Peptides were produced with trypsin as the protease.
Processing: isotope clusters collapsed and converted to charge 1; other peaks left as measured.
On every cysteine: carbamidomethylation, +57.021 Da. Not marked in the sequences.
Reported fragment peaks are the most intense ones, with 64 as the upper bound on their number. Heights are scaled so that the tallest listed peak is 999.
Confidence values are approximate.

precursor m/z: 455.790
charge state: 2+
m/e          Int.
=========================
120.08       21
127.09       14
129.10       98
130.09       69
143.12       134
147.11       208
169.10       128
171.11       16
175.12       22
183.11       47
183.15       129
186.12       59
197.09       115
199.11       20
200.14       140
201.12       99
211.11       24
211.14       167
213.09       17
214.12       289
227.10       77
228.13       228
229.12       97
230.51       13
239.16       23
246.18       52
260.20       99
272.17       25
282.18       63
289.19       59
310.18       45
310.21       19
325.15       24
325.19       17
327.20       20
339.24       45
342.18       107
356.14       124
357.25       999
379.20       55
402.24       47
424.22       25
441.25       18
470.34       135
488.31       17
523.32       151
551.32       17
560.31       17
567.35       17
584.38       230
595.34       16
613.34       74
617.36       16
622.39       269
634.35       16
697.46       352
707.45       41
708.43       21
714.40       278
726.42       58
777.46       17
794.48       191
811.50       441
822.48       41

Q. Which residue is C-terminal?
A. K, lysine.

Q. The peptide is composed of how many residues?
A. Peptide length = 8 residues.

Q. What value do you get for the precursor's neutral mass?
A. 909.565 Da, obtained as 2 × (m/z − 1.00728).

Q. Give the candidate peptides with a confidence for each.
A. VNINIPLK
Estimated confidence: high, 95%
Other candidates: VNLNLPIK - very low, 5%
The sequence fits with Ile and with Leu.

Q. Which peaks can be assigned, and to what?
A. 129.10: y1-H2O, 130.09: y1-NH3, 147.11: y1, 183.15: internal IP-CO, 186.12: a2, 197.09: b2-NH3, 200.14: internal NI-CO, 211.14: internal IP, 214.12: b2, 228.13: internal NI, 260.20: y2, 310.18: b3-NH3, 325.19: internal NIP, 327.20: b3, 339.24: y3-H2O, 342.18: internal NIN, 357.25: y3, 424.22: b4-NH3, 441.25: b4, 470.34: y4, 567.35: y5-NH3, 584.38: y5, 634.35: b6-NH3, 697.46: y6, 794.48: y7-NH3, 811.50: y7

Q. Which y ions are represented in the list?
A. y1, y2, y3, y4, y5, y6 and y7.

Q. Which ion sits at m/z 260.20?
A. m/z 260.20 = y2; the last 2 residues (LK), charge 1+.

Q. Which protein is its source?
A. Cullin-1 (LOC118279685, A0A9R0E4L5, Spodoptera frugiperda), residues 701 to 708; the same sequence is also encoded elsewhere (other genes: 5).